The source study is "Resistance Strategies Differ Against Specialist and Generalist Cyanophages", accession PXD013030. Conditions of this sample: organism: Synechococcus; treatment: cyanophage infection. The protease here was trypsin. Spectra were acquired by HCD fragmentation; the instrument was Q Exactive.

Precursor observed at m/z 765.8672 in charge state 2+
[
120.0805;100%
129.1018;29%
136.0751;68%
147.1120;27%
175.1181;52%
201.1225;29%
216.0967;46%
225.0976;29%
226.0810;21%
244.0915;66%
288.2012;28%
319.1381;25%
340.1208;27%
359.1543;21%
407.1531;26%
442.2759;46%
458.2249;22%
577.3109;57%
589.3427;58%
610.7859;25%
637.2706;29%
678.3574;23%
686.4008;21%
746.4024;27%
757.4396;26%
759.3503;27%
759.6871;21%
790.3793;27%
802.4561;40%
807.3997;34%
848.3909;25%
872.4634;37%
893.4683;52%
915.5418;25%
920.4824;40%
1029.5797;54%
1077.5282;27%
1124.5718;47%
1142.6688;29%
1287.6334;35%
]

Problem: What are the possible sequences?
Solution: NEYGFIETPFWK [near certain]

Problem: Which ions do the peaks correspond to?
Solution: imm(F) at 120.0805 | y1-H2O+ at 129.1018 | imm(Y) at 136.0751 | y1+ at 147.1120 | a2+ at 216.0967 | b2-H2O+ at 226.0810 | b2+ at 244.0915 | b3+ at 407.1531 | y4+ at 577.3109 | y5+ at 678.3574 | y6-NH3+ at 790.3793 | y6+ at 807.3997 | y7+ at 920.4824 | y9+ at 1124.5718 | y10+ at 1287.6334

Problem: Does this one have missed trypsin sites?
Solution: Missed sites: 0.

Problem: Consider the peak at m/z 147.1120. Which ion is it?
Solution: The peak at m/z 147.1120 is y1+: the last residue (K), charge 1+.

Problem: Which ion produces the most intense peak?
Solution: m/z 120.0805 is assigned as imm(F), that is, the immonium ion of phenylalanine.